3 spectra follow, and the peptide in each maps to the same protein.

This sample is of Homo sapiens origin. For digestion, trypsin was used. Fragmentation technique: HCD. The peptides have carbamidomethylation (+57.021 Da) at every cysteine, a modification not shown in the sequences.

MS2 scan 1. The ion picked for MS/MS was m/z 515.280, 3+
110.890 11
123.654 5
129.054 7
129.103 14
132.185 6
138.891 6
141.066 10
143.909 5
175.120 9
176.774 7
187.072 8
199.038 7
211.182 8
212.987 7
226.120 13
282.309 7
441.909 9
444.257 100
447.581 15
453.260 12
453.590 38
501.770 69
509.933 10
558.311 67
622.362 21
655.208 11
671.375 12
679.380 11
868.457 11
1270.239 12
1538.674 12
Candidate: ADNKLDINLERSR - 99%
Interpreted peaks: y(7)++ = 444.257, y(8)++ = 501.770, y(9)++ = 558.311, y(10)++ = 622.362, y(11)+++ = 453.260, y(11)++ = 679.380, y(1) = 175.120, b(2) = 187.072

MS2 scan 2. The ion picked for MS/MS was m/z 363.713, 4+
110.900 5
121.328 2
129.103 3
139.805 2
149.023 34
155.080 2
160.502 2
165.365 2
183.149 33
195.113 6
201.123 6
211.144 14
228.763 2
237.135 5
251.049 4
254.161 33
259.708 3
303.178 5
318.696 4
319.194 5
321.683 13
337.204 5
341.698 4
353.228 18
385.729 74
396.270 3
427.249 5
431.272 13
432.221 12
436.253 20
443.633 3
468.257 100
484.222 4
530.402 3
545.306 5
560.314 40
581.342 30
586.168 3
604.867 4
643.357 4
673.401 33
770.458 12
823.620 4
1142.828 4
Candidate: RPVDITPLEQRK - 99%
Interpreted peaks: b(4) = 468.257, y(6)++ = 385.729, y(4) = 560.314, int. PL-CO = 183.149, b(2) = 254.161, y(5) = 673.401, b(5) = 581.342, y(7)++ = 436.253, b(3) = 353.228, int. PL = 211.144, y(3) = 431.272, y(6) = 770.458, y(7)-H2O++ = 427.249, b(2)-NH3 = 237.135, y(5)++ = 337.204, b(6)++ = 341.698, y(1)-H2O = 129.103

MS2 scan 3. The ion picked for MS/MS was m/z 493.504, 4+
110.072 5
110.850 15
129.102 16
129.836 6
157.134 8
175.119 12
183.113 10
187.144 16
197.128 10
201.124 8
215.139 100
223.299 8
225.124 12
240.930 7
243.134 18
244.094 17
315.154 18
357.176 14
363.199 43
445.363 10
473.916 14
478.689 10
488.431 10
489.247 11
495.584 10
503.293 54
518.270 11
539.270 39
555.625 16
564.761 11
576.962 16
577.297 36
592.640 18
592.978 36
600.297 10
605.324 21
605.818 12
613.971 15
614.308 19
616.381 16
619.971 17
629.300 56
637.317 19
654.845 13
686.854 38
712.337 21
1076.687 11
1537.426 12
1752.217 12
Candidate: IELDQVKQQLM(ox)HETSR - 99%
Interpreted peaks: a(2) = 215.139, y(5) = 629.300, y(3) = 363.199, y(13)+++ = 539.270, y(11)++ = 686.854, y(6)-CH4SO = 712.337, y(10)-CH4SO++ = 605.324, y(10)++ = 637.317, b(2) = 243.134, y(5)++ = 315.154, y(15)+++ = 619.971, int. DQ = 244.094, y(14)+++ = 576.962, int. LDQ = 357.176, b(2)-H2O = 225.124, y(1) = 175.119, precursor-NH3++++ = 489.247, y(9)-NH3++ = 564.761, immonium H = 110.072

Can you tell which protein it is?
Coiled-coil domain-containing protein 90B, mitochondrial (CCDC90B, Q9GZT6).

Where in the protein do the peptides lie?
RPVDITPLEQRK (47-58), IELDQVKQQLMHETSR (146-161), ADNKLDINLERSR (164-176).

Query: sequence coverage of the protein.
They cover 16% of the protein, 41 of its 254 residues.